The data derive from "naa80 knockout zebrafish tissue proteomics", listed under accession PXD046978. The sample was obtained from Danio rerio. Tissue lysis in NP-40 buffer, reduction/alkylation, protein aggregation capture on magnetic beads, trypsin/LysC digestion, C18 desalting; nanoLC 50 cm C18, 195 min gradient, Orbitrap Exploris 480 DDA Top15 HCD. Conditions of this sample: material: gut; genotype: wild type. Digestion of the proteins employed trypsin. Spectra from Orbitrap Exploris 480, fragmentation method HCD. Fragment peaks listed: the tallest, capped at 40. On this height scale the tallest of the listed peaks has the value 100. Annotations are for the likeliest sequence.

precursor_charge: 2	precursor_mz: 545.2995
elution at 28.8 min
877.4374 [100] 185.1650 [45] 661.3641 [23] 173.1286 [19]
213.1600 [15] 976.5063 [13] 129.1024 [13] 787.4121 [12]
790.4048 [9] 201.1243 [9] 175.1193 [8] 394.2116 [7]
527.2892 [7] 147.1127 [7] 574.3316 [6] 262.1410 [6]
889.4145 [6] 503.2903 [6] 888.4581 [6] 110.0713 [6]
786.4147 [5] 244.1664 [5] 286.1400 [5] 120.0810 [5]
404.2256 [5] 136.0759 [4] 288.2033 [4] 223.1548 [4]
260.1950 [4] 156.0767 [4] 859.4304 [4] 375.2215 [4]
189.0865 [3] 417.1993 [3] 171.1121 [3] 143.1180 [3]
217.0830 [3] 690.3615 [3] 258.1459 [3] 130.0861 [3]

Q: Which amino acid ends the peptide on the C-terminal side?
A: The residue is arginine (R).

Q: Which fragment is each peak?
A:
175.1193 y1+ +R
404.2256 y3+ +TQ
503.2903 y4+ +V
574.3316 y5+ +A
661.3641 y6+ +S
790.4048 y7+ +E
877.4374 y8+ +S
976.5063 y9+ +V
213.1600 b2+ +IV
859.4304 y8-H2O+
185.1650 a2+
143.1180 internal AV-CO
171.1121 internal AV
173.1286 internal VT-CO
189.0865 internal SE-CO
201.1243 internal VT
217.0830 internal SE
258.1459 internal SAV

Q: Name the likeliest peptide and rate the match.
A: IVSESAVTQR
Match confidence: 0.99